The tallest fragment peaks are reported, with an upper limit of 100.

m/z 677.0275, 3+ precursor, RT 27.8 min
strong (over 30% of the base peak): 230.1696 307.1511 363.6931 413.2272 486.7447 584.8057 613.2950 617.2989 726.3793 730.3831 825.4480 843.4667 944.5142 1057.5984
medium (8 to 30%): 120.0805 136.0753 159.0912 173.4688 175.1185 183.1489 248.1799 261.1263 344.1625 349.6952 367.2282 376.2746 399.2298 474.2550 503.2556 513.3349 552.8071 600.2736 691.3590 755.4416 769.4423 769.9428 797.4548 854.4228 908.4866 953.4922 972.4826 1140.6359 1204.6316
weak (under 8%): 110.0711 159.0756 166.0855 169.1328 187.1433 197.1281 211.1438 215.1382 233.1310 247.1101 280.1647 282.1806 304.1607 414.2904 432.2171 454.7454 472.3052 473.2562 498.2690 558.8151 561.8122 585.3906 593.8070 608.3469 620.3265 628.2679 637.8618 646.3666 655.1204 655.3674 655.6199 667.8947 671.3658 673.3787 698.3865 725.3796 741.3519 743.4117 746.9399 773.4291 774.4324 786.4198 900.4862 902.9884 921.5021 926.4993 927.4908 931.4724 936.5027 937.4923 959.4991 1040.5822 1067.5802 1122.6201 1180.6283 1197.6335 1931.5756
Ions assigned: [(175.1185, "y1 +R"), (304.1607, "y2 +E"), (432.2171, "y3 +Q"), (503.2556, "y4 +A"), (617.2989, "y5 +N"), (730.3831, "y6 +L"), (843.4667, "y7 +L"), (944.5142, "y8 +T"), (1057.5984, "y9 +L"), (1204.6316, "y10 +M(ox)"), (367.2282, "b1 +(tmt)-H"), (498.2690, "b2 +M"), (613.2950, "b3 +D"), (307.1511, "b3^2"), (726.3793, "b4 +L"), (363.6931, "b4^2"), (825.4480, "b5 +V"), (413.2272, "b5^2"), (972.4826, "b6 +M(ox)"), (486.7447, "b6^2"), (593.8070, "b8^2 +LT"), (600.2736, "y5-17"), (926.4993, "y8-18"), (927.4908, "y8-17"), (1140.6359, "y10-64"), (908.4866, "b6-64"), (1122.6201, "b8-64"), (584.8057, "b8-18^2"), (698.3865, "a4"), (797.4548, "a5"), (187.1433, "LT-28 internal"), (197.1281, "LT-18 internal"), (215.1382, "LT internal"), (233.1310, "M(ox)L-28 internal"), (247.1101, "VM(ox) internal"), (261.1263, "M(ox)L internal"), (110.0711, "imm. H"), (230.1696, "whole tag")]
Peptide candidates:
* (tmt)-HMDLVM(ox)LTLLNAQER: high
Modifications: a TMT 6/10/11-plex tag on the N-terminus and oxidation on M6 | Calculated mass: 2028.0699 Da | Precursor mass error: -4.5 ppm | Bond coverage: 14 of 14 | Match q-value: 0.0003 | From protein: O-methyltransferase C-terminal domain-containing protein (CTHT_0014040, G0S1L6) | Location: 460-474

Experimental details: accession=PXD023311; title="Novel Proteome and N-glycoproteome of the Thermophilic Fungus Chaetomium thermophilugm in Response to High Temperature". The sample derives from Thermochaetoides thermophila. Sample details: strain: CGMCC 3.17990; material: mycelium; medium: CCM medium; time: 3 days growth; temperature: 30, 50 and 55 °C mixed in one TMT set; fraction: 17. Digestion of the proteins employed trypsin. Data were collected with HCD fragmentation on Q Exactive Plus.